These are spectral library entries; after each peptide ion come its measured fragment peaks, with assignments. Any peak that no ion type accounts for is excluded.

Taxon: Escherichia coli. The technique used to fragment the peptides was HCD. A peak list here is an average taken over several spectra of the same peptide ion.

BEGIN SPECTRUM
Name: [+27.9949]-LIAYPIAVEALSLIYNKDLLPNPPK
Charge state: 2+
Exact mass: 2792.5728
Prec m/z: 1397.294
[326.208, 1000] = b(3);[341.219, 558] = y(3);[255.171, 524] = b(2);[489.272, 359] = b(4);[552.315, 336] = y(5);
[282.182, 208] = internal PIA;[510.294, 155] = internal PIAVE;[381.251, 148] = internal PIAV;[581.332, 130] = internal PIAVEA;[1298.714, 109] = y(11);
[770.447, 101] = b(7);[244.166, 96] = y(2);[1611.916, 96] = y(14);[1153.670, 89] = y(21)^2+i;[1411.795, 84] = y(12);
[869.518, 79] = b(8);[227.176, 76] = a(2);[2306.329, 68] = y(21)+i;[1926.088, 64] = y(17)+i;[586.326, 62] = b(5);
[1135.653, 60] = y(10);[778.487, 59] = y(7);[1524.876, 59] = y(13);[211.145, 57] = internal PI;[665.403, 54] = y(6);
[1726.003, 54] = y(15)+i;[699.413, 53] = b(6);[893.512, 53] = y(8);[1153.165, 49] = y(21)^2;[1725.010, 43] = y(15);
[2305.337, 42] = y(21);[1925.085, 41] = y(17);[535.291, 41] = y(5)-NH3;[1069.597, 40] = b(10);[894.528, 39] = y(8)+i;
[1796.042, 38] = y(16);[212.103, 35] = internal PN;[998.562, 35] = b(9);[445.245, 34] = internal IAYP;[1021.613, 33] = y(9);
[323.209, 30] = y(3)-H2O;[455.264, 26] = y(4)
END SPECTRUM
Estimated confidence: 0.99